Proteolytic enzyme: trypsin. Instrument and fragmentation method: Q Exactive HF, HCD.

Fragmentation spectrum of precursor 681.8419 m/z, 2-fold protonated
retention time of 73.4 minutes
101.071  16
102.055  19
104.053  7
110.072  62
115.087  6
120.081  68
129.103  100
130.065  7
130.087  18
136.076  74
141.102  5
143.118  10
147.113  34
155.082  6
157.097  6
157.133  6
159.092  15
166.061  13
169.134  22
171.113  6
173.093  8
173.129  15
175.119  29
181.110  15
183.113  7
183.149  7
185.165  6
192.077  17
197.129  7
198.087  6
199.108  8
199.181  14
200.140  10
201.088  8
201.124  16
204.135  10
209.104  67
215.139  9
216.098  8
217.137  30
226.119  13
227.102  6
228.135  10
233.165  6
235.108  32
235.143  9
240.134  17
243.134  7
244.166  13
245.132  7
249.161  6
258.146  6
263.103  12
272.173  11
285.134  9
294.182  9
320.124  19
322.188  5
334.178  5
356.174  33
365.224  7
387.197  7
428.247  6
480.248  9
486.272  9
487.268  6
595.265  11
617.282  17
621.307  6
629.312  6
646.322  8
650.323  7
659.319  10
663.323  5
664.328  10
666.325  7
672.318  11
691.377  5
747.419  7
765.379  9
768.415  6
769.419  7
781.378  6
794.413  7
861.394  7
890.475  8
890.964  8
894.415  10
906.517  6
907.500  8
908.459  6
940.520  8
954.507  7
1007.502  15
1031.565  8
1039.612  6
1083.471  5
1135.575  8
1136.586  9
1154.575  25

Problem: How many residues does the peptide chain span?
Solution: 12 residues long.

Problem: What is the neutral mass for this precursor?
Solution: Subtract 1.00728 from the m/z and multiply the result by 2: 1361.669 Da.

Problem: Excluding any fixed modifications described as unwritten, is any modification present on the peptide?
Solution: No modification to report.

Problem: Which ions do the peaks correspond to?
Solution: imm(E) (102.055), imm(H) (110.072), imm(F) (120.081), y1-H2O (129.103), y1-NH3 (130.087), y1 (147.113), a2 (181.110), b2 (209.104), y2 (294.182), b3 (356.174), y3 (365.224), y4 (480.248), y5 (595.265), y11++ (646.322), y7 (765.379), b7 (768.415), y8 (894.415), y9 (1007.502), y10 (1154.575)

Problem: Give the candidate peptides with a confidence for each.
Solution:
* AHFLEAVDDAFK, probability 99%

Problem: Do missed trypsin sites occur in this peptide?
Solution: None were missed.

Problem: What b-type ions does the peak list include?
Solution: b2, b3 and b7.

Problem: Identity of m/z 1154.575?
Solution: For m/z 1154.575, the assignment is y10: the last 10 residues (FLEAVDDAFK), charge 1+.

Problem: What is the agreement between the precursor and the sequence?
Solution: theoretical_mz=681.8381; error=+5.6 ppm.